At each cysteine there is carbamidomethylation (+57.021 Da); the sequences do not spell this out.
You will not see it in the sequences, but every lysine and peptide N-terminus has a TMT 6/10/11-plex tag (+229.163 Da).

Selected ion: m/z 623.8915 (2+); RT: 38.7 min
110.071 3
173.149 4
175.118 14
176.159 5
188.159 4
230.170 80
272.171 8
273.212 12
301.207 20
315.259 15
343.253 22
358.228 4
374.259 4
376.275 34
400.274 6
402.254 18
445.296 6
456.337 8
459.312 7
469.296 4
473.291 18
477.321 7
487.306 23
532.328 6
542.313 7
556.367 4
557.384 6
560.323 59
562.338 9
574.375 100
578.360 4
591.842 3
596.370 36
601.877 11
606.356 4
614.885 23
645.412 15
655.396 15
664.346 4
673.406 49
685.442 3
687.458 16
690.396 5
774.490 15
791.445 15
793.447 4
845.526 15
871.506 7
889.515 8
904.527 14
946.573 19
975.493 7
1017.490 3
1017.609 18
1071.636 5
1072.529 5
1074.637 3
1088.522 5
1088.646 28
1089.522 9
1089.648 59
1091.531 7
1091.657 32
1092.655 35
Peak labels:
mz,ion
376.275,y1
477.321,y2
574.375,y3
687.458,y4
774.490,y5
845.526,y6
946.573,y7
301.207,b1
402.254,b2
473.291,b3
560.323,b4
673.406,b5
871.506,b7
459.312,y2-H2O
556.367,y3-H2O
542.313,b4-H2O
655.396,b5-H2O
273.212,a1
374.259,a2
445.296,a3
532.328,a4
645.412,a5
614.885,parent-H2O^2
230.170,cleaved tag
Suggested sequence: ATASLPTK [99%]
Monoisotopic mass: 1245.7698 Da
Precursor error: -1.1 ppm
Share of listed intensity explained: 54%
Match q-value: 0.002
Source protein: Glycosyl hydrolase family 13 catalytic domain-containing protein (SLC3A2, A0ABI8A966)

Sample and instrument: In terms of species, the sample is from Felis catus. Sample details: material: kidney cortex. Digest: trypsin. Instrument of acquisition: Orbitrap Fusion Lumos.